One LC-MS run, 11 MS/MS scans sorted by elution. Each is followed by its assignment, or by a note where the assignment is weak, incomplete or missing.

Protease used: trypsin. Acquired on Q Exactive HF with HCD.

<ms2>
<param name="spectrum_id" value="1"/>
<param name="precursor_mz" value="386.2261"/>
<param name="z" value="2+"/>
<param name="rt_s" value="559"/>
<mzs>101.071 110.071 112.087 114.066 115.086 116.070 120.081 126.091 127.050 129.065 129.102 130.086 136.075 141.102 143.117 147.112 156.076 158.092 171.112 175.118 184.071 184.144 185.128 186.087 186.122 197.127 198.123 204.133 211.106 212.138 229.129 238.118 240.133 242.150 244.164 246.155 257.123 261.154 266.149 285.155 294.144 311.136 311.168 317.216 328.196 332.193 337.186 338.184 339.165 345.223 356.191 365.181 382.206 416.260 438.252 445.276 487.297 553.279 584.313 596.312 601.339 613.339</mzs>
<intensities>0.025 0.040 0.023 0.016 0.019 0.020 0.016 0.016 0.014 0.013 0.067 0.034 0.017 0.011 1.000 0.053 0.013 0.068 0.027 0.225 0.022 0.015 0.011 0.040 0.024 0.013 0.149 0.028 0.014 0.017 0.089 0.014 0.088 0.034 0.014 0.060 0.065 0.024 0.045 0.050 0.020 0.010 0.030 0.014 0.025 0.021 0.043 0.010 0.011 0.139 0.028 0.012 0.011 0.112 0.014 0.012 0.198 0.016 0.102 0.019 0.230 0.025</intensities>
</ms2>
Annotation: {"143.117": "a_1+", "601.339": "y_6+", "175.118": "y_1+", "487.297": "y_5+", "345.223": "y_3+", "416.260": "y_4+", "584.313": "y_6-NH3+", "229.129": "y_2-NH3+", "158.092": "y_1-NH3+", "257.123": "NAA internal", "246.155": "y_2+", "285.155": "b_2+", "186.087": "NA internal", "242.150": "AAV internal", "356.191": "b_3+", "171.112": "b_1+", "328.196": "a_3+", "112.087": "Imm-R-NH3", "339.165": "b_3-NH3+", "338.184": "b_3-H2O+"}
Top candidate: [Carbamidomethyl]-LNAAVAR
How sure: very likely
Other candidates: none found
Elemental formula: C32H58N12O10 | Error: -2.9 ppm | Neutral mass: 770.438 Da

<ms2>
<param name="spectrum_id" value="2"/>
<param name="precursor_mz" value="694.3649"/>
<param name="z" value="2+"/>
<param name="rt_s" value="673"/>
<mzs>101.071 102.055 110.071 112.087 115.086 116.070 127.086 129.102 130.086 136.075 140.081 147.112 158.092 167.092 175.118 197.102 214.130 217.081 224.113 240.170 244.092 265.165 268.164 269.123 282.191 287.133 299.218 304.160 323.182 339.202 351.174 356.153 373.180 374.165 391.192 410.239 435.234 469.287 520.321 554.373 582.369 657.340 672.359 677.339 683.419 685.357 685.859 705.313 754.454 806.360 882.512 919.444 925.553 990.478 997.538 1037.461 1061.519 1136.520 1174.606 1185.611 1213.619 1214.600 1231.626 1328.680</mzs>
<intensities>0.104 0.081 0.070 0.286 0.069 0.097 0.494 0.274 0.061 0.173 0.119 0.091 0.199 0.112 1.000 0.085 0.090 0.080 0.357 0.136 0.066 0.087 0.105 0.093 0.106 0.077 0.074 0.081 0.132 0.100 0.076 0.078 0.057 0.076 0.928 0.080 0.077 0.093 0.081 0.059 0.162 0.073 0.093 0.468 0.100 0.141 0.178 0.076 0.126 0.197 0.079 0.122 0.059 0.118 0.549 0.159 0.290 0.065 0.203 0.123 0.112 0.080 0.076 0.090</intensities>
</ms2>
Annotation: {"175.118": "y_1+", "391.192": "y_3+", "997.538": "b_9+", "1061.519": "y_10+", "112.087": "Imm-R-NH3", "1174.606": "y_11+", "158.092": "y_1-NH3+", "806.360": "y_7+", "685.859": "prec-H2O++ isotope", "582.369": "b_5+", "685.357": "prec-H2O++", "754.454": "b_7+", "1185.611": "a_11+", "919.444": "y_8+", "990.478": "y_9+", "1213.619": "b_11+", "101.071": "Imm-Q", "683.419": "b_6+", "469.287": "b_4+", "214.130": "b_1+", "102.055": "Imm-E", "304.160": "y_2+", "217.081": "SE internal", "882.512": "b_8+", "287.133": "y_2-NH3+", "374.165": "y_3-NH3+", "705.313": "y_6+", "299.218": "a_2+", "244.092": "QD internal", "554.373": "a_5+", "373.180": "y_3-H2O+"}
Top candidate: [Carbamidomethyl]-RLAAITAQDSER
How sure: very likely
Other candidates: none found
Elemental formula: C56H98N20O21 | Error: -4.5 ppm | Neutral mass: 1386.715 Da

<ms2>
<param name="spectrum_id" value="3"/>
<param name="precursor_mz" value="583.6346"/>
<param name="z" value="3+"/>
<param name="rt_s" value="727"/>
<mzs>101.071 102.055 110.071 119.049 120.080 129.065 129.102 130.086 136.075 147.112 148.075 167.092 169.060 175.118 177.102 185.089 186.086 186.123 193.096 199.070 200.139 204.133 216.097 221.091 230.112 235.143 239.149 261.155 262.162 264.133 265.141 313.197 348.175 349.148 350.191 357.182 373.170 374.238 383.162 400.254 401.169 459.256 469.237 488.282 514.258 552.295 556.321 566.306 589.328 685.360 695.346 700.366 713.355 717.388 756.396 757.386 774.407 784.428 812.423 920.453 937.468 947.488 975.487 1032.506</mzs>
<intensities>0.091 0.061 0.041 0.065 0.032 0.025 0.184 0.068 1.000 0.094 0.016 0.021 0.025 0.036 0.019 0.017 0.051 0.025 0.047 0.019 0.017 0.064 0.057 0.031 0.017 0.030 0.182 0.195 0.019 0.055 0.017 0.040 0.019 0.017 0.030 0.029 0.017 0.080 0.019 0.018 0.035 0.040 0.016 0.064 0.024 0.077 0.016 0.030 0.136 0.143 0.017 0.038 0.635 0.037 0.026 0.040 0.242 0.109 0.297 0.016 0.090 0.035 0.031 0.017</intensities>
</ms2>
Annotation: {"136.075": "Imm-Y", "713.355": "b_6+", "812.423": "b_7+", "774.407": "y_8+", "261.155": "y_3+", "129.102": "a_1+", "685.360": "a_6+", "589.328": "y_6+", "784.428": "a_7+", "147.112": "y_1+", "101.071": "Imm-Q", "937.468": "y_9+", "374.238": "y_4+", "130.086": "y_1-NH3+", "488.282": "y_5+", "204.133": "y_2+", "102.055": "Imm-E", "216.097": "TN internal", "186.086": "GQ internal", "193.096": "YG-CO internal", "757.386": "y_8-NH3+", "313.197": "b_2+", "700.366": "y_7-NH3+", "717.388": "y_7+", "947.488": "a_8+", "221.091": "YG internal", "975.487": "b_8+", "566.306": "b_5-H2O+", "350.191": "y_7-H2O++", "357.182": "b_6++", "756.396": "y_8-H2O+", "186.123": "y_2-H2O+", "348.175": "b_6-H2O++", "1032.506": "b_9+", "695.346": "b_6-H2O+", "230.112": "QT internal", "349.148": "YGQ internal", "469.237": "y_9++"}
Top candidate: [Carbamidomethyl]-VRPSSEVYGQTNIGGK
How sure: likely
Other candidates: none found
Neutral mass: 1747.882 Da

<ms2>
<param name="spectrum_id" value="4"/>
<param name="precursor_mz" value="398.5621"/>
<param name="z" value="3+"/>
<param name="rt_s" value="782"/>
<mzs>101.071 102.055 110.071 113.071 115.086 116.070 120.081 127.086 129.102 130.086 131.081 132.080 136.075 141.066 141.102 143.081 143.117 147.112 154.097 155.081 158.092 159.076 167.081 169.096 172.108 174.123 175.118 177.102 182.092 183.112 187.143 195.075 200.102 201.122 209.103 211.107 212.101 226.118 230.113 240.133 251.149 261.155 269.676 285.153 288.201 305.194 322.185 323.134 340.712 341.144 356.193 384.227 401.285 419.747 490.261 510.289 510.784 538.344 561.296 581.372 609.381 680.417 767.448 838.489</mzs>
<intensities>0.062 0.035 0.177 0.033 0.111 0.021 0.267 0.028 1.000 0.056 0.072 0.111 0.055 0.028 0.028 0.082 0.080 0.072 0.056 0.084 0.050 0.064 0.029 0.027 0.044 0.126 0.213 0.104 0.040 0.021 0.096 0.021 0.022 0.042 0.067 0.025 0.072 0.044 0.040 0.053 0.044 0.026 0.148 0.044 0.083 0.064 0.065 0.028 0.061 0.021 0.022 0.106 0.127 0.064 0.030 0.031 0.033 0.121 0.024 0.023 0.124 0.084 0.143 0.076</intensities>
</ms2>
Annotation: {"129.102": "a_1+", "175.118": "y_1+", "110.071": "Imm-H", "269.676": "y_4++", "767.448": "y_7+", "401.285": "y_3+", "609.381": "y_5+", "538.344": "y_4+", "115.086": "AA-CO internal", "384.227": "y_7++", "680.417": "y_6+", "288.201": "y_2+", "143.081": "AA internal", "838.489": "y_8+", "131.081": "AS-CO internal", "212.101": "AAS-H2O internal", "209.103": "AH internal", "322.185": "AHL internal", "159.076": "AS internal", "305.194": "y_5++", "419.747": "y_8++", "101.071": "Imm-Q", "340.712": "y_6++", "158.092": "y_1-NH3+", "285.153": "b_2+", "251.149": "HL internal", "172.108": "QA-CO internal", "230.113": "AAS internal", "510.784": "y_10-NH3++", "141.066": "AS-H2O internal", "356.193": "b_3+", "200.102": "QA internal"}
Top candidate: [Carbamidomethyl]-VQAASAAHLLR
How sure: likely
Other candidates: none found
Neutral mass: 1192.664 Da

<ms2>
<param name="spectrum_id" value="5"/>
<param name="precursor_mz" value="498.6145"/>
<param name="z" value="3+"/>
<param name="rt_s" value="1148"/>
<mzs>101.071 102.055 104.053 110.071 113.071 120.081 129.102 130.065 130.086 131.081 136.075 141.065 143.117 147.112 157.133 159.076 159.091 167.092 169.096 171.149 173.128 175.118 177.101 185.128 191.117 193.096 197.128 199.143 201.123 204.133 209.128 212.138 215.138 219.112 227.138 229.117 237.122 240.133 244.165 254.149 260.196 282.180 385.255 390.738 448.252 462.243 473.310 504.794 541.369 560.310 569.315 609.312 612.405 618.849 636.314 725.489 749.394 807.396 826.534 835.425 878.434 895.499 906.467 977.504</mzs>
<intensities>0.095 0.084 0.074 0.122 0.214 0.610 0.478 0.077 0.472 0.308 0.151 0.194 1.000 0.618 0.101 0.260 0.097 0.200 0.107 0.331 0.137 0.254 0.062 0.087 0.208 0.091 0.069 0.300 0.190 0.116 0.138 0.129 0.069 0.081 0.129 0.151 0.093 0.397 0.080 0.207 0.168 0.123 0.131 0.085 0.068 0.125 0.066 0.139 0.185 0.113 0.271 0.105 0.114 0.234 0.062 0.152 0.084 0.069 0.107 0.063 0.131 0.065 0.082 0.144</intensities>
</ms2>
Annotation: {"147.112": "y_1+", "129.102": "y_1-H2O+", "130.086": "y_1-NH3+", "240.133": "b_3-H2O+", "131.081": "a_2+", "569.315": "y_10++", "159.076": "b_2+", "618.849": "y_11++", "141.065": "b_2-H2O+", "260.196": "y_2+", "504.794": "y_9++", "110.071": "Imm-H", "560.310": "y_10-H2O++", "390.738": "y_7++", "102.055": "Imm-E", "448.252": "y_8++", "473.310": "y_5+", "895.499": "y_8+"}
Top candidate: GTVVELDH[Carbamidomethyl]LAAAIK
How sure: likely
Other candidates: none found
Neutral mass: 1492.822 Da

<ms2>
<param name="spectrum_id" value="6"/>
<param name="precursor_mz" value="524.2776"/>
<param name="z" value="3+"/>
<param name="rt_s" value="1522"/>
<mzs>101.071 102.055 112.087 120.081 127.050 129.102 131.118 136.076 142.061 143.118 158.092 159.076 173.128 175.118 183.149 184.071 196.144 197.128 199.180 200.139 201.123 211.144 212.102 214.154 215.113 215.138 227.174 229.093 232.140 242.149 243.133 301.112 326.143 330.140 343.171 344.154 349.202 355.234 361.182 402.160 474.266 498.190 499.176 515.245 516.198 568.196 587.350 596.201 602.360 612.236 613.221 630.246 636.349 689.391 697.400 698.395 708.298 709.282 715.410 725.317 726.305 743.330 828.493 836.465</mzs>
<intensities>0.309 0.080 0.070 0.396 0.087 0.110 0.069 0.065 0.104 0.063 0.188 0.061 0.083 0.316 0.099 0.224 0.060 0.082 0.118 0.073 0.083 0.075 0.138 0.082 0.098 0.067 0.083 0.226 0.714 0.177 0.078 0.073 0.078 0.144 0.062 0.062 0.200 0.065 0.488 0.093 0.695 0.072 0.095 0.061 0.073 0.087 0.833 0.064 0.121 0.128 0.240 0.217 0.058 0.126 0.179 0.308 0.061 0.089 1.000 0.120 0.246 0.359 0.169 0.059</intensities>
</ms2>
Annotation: {"715.410": "y_6+", "587.350": "y_5+", "232.140": "y_2+", "474.266": "y_4+", "361.182": "y_3+", "743.330": "b_7+", "175.118": "y_1+", "101.071": "Imm-Q", "726.305": "b_7-NH3+", "613.221": "b_6-NH3+", "229.093": "b_2+", "630.246": "b_6+", "349.202": "y_6-H2O++", "158.092": "y_1-NH3+", "697.400": "y_6-H2O+", "242.149": "LQ internal", "828.493": "y_7+", "330.140": "b_3+", "612.236": "b_6-H2O+", "725.317": "b_7-H2O+", "199.180": "LL-CO internal", "215.113": "y_2-NH3+", "499.176": "b_5-NH3+", "402.160": "NTGE internal", "227.174": "LL internal", "214.154": "LQ-CO internal", "102.055": "Imm-E", "243.133": "LE internal", "301.112": "GEN internal", "498.190": "b_5-H2O+", "112.087": "Imm-R-NH3", "215.138": "LE-CO internal", "355.234": "LLQ internal", "344.154": "y_3-NH3+", "343.171": "y_3-H2O+", "159.076": "TG internal"}
Top candidate: [Carbamidomethyl]-GNTGENLLQLLEGR
How sure: likely
Other candidates: none found
Neutral mass: 1569.811 Da

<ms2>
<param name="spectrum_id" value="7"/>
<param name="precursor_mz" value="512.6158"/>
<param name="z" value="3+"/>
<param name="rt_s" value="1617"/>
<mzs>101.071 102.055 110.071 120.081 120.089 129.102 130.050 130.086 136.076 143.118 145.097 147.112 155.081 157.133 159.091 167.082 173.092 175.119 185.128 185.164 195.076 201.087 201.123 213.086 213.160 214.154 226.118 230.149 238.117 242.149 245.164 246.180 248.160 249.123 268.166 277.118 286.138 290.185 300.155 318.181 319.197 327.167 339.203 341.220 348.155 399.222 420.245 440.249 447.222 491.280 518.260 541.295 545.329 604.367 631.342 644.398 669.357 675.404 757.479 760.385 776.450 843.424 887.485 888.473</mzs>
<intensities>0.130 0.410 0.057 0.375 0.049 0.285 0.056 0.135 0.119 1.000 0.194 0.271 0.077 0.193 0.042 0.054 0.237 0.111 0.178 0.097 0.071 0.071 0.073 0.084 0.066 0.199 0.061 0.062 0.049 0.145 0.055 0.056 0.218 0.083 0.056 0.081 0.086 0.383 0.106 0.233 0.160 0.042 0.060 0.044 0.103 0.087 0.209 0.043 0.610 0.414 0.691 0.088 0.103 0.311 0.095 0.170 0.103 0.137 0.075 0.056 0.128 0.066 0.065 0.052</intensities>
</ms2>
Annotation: {"143.118": "a_1+", "518.260": "b_4+", "447.222": "b_3+", "491.280": "y_5+", "102.055": "Imm-E", "290.185": "a_2+", "120.081": "Imm-F", "604.367": "y_6+", "129.102": "y_1-H2O+", "147.112": "y_1+", "173.092": "TA internal", "318.181": "b_2+", "248.160": "y_2+", "420.245": "y_4+", "145.097": "TA-CO internal", "157.133": "AL-CO internal", "185.128": "AL internal", "319.197": "y_3+", "675.404": "y_7+", "130.086": "y_1-NH3+", "776.450": "y_8+", "348.155": "FEA internal", "631.342": "b_5+", "249.123": "FE-CO internal", "277.118": "FE internal", "155.081": "TA-H2O internal", "201.087": "EA internal", "843.424": "b_7-H2O+", "887.485": "y_9-H2O+", "230.149": "y_2-H2O+", "760.385": "b_6+", "888.473": "y_9-NH3+"}
Top candidate: [Carbamidomethyl]-IFEALETALATATK
How sure: likely
Other candidates: none found
Neutral mass: 1534.826 Da

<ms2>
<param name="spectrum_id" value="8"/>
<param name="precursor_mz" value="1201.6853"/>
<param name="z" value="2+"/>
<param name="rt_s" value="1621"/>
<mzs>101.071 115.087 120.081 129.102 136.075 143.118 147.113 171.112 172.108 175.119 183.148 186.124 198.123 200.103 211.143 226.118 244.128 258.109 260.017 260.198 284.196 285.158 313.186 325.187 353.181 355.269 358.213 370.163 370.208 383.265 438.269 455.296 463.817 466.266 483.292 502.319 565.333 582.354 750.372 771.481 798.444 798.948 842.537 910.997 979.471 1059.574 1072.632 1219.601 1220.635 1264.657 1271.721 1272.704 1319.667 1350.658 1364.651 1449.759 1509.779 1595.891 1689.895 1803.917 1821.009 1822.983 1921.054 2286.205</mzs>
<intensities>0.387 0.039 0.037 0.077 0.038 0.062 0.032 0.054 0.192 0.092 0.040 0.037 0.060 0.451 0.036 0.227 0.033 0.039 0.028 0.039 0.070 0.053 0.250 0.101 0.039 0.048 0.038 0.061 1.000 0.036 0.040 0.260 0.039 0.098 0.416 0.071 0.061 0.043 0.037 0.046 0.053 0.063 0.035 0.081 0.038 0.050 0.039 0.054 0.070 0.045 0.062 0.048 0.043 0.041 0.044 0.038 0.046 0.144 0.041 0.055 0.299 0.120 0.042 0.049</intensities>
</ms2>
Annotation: {"370.208": "b_4+", "200.103": "b_2+", "483.292": "b_5+", "101.071": "a_1+", "1821.009": "y_17+", "455.296": "a_5+", "313.186": "b_3+", "226.118": "PQ internal", "172.108": "a_2+", "1595.891": "y_15+", "325.187": "VPQ internal", "910.997": "y_17++", "129.102": "y_1-H2O+", "502.319": "y_4+", "284.196": "LGI internal", "798.948": "y_15++ isotope", "1271.721": "y_12+", "143.118": "LG-CO internal", "198.123": "PQ-CO internal", "171.112": "LG internal", "798.444": "y_15++", "355.269": "y_3-H2O+", "582.354": "b_6+", "183.148": "PL-CO internal", "438.269": "IVPQ internal", "260.198": "y_2+", "258.109": "EQ internal", "211.143": "PL internal", "383.265": "LGIV internal", "842.537": "y_8+", "147.113": "y_1+"}
Top candidate: [Carbamidomethyl]-AALGIVPQPLNAEQTAGLVELLK
How sure: likely
Other candidates: none found
Neutral mass: 2401.356 Da

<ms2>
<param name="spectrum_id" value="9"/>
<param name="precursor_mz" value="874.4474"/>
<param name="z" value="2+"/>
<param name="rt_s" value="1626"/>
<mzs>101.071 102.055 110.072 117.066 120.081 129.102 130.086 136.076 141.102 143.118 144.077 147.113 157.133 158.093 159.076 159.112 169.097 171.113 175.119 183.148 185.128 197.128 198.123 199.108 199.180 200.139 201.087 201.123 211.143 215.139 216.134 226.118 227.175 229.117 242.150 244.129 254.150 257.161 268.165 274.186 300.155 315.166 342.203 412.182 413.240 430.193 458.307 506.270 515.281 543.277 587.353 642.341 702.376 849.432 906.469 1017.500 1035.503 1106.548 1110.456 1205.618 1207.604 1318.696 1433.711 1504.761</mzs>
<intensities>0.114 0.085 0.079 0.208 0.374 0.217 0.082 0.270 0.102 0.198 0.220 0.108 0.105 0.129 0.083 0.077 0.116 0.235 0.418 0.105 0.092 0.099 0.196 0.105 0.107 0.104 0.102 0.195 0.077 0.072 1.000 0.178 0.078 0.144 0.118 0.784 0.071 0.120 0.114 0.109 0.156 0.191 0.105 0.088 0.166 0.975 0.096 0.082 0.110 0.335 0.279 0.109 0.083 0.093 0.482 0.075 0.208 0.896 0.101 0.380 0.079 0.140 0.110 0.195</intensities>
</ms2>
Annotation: {"216.134": "a_2+", "430.193": "b_4+", "1106.548": "y_10+", "244.129": "b_2+", "906.469": "y_8+", "175.119": "y_1+", "1205.618": "y_11+", "120.081": "Imm-F", "543.277": "b_5+", "587.353": "y_5+", "171.113": "VA internal", "1035.503": "y_9+", "117.066": "a_1+", "143.118": "VA-CO internal", "201.123": "DL-CO internal", "1504.761": "y_14+", "315.166": "b_3+", "226.118": "b_2-H2O+", "413.240": "LVAE internal", "300.155": "ADL internal", "229.117": "DL internal", "1318.696": "y_12+", "158.093": "y_1-NH3+", "257.161": "y_2-NH3+", "1433.711": "y_13+", "515.281": "a_5+", "274.186": "y_2+", "642.341": "b_6+", "157.133": "AI-CO internal", "201.087": "AE internal", "458.307": "y_4+", "185.128": "AI internal", "412.182": "b_4-H2O+", "102.055": "Imm-E", "702.376": "y_6+", "1017.500": "y_9-H2O+"}
Top candidate: [Carbamidomethyl]-SVADLVAEGFDEAIVR
How sure: likely
Other candidates: none found
Neutral mass: 1746.880 Da

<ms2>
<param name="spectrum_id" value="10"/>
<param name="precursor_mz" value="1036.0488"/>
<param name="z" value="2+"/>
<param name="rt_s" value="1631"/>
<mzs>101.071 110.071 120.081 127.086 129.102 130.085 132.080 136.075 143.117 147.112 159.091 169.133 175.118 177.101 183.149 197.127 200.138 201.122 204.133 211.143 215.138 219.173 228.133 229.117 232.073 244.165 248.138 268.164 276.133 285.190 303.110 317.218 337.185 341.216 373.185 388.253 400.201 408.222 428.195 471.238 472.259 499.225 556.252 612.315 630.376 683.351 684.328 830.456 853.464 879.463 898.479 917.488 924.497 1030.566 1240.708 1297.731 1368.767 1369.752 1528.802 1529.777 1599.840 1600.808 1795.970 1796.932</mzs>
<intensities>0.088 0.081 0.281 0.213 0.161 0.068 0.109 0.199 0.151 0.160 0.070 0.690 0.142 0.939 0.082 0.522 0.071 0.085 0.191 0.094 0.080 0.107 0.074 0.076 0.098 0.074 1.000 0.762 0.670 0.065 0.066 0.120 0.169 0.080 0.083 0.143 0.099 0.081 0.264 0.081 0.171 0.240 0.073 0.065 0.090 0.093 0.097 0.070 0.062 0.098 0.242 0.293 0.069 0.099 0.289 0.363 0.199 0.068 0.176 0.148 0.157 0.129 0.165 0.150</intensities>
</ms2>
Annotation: {"248.138": "a_2+", "177.101": "a_1+", "268.164": "APV internal", "169.133": "PV-CO internal", "276.133": "b_2+", "197.127": "PV internal", "1297.731": "y_13+", "917.488": "y_9+", "1240.708": "y_12+", "120.081": "Imm-F", "428.195": "PVAC[Carbamidomethyl] internal", "898.479": "y_18++", "1368.767": "y_14+", "204.133": "y_2+", "1528.802": "y_15+", "129.102": "y_1-H2O+", "147.112": "y_1+", "1599.840": "y_16+", "388.253": "y_4+", "317.218": "y_3+", "1030.566": "y_10+", "232.073": "AC[Carbamidomethyl] internal", "211.143": "PL internal", "630.376": "y_6+", "201.122": "LS internal", "373.185": "b_3+", "183.149": "PL-CO internal", "556.252": "PVAC[Carbamidomethyl]AG internal", "830.456": "y_8+", "130.085": "y_1-NH3+", "303.110": "AC[Carbamidomethyl]A internal"}
Top candidate: [Carbamidomethyl]-FAPVAC[Carbamidomethyl]AGPLLSAELEALGK
How sure: likely
Other candidates: none found
Neutral mass: 2070.083 Da

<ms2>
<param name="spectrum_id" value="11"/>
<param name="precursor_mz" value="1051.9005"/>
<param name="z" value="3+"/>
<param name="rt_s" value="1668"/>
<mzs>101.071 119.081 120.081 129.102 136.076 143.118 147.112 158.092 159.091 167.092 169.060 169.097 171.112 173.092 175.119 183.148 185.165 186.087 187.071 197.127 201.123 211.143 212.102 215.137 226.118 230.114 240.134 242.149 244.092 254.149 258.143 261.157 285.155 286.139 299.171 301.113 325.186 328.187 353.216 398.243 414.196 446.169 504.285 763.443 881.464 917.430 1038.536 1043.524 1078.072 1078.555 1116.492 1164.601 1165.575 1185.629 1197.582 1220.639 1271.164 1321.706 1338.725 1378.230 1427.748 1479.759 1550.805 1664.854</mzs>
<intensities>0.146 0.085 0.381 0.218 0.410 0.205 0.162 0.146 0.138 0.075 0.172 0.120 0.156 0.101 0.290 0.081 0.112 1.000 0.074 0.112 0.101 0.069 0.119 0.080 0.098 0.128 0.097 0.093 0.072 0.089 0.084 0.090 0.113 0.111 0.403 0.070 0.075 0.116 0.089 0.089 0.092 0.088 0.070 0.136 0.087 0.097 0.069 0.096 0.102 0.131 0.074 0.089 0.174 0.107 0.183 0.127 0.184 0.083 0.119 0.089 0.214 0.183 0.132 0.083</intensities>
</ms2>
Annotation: {"186.087": "b_2+", "136.076": "Imm-Y", "299.171": "b_3+", "120.081": "Imm-F", "175.119": "y_1+", "1427.748": "y_27++", "143.118": "AV-CO internal", "1271.164": "y_24++", "1479.759": "y_14+", "169.060": "b_2-NH3+", "171.112": "AV internal", "158.092": "a_2+", "101.071": "Imm-Q", "763.443": "y_7+", "1550.805": "y_15+", "230.114": "AGT internal", "1220.639": "y_23++", "212.102": "AGT-H2O internal", "328.187": "IVD internal", "197.127": "TL-H2O internal", "1078.072": "y_20++", "173.092": "TA internal", "201.123": "VT internal", "240.134": "SAV-H2O internal", "242.149": "QI internal", "261.157": "FL internal", "398.243": "b_4+", "1378.230": "y_26++", "258.143": "SAV internal", "1321.706": "y_12+", "215.137": "TL internal", "187.071": "DA internal"}
Top candidate: GQIVDVTATLYTVQLAGTSDKLDAFLSAVR as its M+1 isotope
How sure: very likely
Other candidates: none found
Elemental formula: C140H230N36O46 | Neutral mass: 3152.680 Da (M+1 peak)